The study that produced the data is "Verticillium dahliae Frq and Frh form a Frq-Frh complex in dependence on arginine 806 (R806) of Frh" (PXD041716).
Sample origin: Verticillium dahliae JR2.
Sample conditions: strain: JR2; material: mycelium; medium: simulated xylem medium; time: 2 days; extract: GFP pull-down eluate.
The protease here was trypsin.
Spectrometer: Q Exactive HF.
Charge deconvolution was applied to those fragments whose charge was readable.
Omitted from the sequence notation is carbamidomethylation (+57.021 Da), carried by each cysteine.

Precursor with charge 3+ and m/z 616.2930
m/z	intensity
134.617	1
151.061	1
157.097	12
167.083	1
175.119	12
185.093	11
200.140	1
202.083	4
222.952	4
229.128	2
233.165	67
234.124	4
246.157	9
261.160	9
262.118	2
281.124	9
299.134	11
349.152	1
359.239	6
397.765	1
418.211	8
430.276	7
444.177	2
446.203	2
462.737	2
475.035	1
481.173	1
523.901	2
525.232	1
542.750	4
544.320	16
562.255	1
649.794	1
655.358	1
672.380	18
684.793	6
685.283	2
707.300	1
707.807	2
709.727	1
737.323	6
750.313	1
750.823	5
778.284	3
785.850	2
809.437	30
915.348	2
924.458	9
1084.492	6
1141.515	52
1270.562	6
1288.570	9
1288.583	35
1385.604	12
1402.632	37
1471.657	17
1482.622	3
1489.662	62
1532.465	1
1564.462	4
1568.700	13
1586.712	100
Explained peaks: 1586.712 y(14), 233.165 a(2), 1489.662 y(13), 1141.515 y(10), 1402.632 y(12), 1288.583 y(11), 809.437 y(7), 672.380 y(6), 1471.657 y(13)-H2O, 544.320 y(5), 1568.700 y(14)-H2O, 1385.604 y(12)-NH3, 157.097 int PS-CO, 175.119 y(1), 299.134 int PSN, 185.093 int PS, 246.157 y(2), 924.458 y(8), 281.124 int PSN-H2O, 261.160 b(2), 430.276 y(4), 359.239 y(3), 1270.562 y(11)-H2O, 1084.492 y(9), 542.750 y(9)++, 234.124 int NF-CO, 202.083 int SN, 446.203 int PSNF, 262.118 int NF, 229.128 y(2)-NH3, 462.737 y(8)++, 562.255 y(10)-H2O++, 349.152 int SNF, 655.358 y(6)-NH3, 167.083 int PS-H2O
Proposed sequence: FIPSNFGCDHQNALAR
Reliability: 99%
Lower-ranked matches: -
Modifications: only the fixed ones | Molecular formula: C80H119N25O24S | Monoisotopic mass: 1845.8581 Da | Precursor error: -0.5 ppm | Share of listed intensity explained: 89% | Cleavages seen: 14 of 15 | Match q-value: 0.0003